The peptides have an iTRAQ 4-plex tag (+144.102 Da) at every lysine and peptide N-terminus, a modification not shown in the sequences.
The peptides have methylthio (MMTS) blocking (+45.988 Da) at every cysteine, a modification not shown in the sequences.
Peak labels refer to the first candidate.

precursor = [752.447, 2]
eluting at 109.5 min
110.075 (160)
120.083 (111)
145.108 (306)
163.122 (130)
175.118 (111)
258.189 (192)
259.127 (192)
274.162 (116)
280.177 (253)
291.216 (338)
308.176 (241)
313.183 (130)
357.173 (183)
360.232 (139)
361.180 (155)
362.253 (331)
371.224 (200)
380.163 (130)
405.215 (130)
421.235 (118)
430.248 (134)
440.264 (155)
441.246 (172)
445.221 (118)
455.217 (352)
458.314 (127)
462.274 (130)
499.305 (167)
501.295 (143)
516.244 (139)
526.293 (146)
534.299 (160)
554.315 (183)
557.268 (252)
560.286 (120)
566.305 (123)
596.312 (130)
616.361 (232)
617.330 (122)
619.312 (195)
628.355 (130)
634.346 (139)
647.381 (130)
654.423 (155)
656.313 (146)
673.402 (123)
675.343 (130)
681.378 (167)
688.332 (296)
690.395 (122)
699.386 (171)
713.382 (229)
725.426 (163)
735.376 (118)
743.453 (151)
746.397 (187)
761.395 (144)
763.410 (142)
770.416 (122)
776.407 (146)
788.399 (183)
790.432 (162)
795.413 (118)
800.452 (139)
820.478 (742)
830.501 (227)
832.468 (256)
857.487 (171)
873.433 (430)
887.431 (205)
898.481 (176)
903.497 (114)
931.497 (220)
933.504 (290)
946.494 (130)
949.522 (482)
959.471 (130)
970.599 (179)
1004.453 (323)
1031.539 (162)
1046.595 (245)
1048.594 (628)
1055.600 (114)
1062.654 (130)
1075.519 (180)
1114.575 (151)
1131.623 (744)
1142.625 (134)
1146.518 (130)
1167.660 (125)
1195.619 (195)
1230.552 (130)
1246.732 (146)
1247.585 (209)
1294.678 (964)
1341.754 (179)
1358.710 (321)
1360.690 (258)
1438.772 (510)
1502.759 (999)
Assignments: 291.216 [y1 +K], 362.253 [y2 +A], 534.299 [y4 +GD], 647.381 [y5 +L], 832.468 [y7 +AN], 933.504 [y8 +T], 1046.595 [y9 +L], 1246.732 [y11 +LS], 258.189 [b1 +L], 458.314 [b3 +LS], 970.599 [b8], 654.423 [b5-H2O], 743.453 [precursor-H2O 2+], 145.108 [whole tag]
Top candidate: LLSLTANLGDAK
Match confidence: probable
Close rivals: -
Share of listed intensity explained: 14% | Protein match: O-succinylhomoserine sulfhydrylase (metZ, A0A2W1K030) | Residues: 338-349 | Precursor neutral mass: 1502.879 Da | Order not shown by the fragments: L2-S3, A6-N7, G9-D10

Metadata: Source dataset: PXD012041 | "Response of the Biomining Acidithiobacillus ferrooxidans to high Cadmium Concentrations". The sample originates from Acidithiobacillus ferrooxidans ATCC 53993. Sample details: strain: ATCC 53993; material: cells; itraq mix: control (114), adapted to 100 mM CdSO4 (115), 60 min shock in 75 mM CdSO4 (116). The digesting enzyme was trypsin. Instrument of acquisition: TripleTOF 5600.